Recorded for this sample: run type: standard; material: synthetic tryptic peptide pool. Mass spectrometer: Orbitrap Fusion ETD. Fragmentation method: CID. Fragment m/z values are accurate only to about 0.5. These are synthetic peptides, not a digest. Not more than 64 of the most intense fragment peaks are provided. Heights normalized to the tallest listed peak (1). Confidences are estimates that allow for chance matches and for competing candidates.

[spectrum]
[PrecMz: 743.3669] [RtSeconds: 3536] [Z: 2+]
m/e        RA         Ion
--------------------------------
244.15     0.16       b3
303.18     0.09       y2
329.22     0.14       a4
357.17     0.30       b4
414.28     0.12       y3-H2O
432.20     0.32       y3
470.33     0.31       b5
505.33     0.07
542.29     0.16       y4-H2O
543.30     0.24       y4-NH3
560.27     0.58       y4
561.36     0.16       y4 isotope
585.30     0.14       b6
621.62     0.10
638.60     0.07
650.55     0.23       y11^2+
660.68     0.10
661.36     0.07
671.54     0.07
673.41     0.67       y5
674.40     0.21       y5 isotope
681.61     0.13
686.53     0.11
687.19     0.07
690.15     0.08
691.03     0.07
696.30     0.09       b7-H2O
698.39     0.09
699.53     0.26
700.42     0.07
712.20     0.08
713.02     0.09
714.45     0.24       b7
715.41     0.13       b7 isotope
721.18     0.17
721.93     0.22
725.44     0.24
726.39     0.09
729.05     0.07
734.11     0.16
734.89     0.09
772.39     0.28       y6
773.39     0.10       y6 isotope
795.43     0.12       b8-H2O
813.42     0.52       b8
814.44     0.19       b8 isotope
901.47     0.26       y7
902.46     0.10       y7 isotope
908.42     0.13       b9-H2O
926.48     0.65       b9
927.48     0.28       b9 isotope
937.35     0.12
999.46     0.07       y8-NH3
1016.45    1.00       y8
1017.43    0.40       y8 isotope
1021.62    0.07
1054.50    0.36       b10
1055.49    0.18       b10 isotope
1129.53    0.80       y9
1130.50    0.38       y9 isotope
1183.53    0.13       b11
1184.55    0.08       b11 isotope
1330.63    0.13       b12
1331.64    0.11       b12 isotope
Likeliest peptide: DAGLLDEVIQEFH [99%]
Elemental formula: C66H100N16O23 | Theoretical neutral mass: 1484.7147 Da | Error: +3.0 ppm | Intensity explained: 79% | Bonds covered: 11 of 12 | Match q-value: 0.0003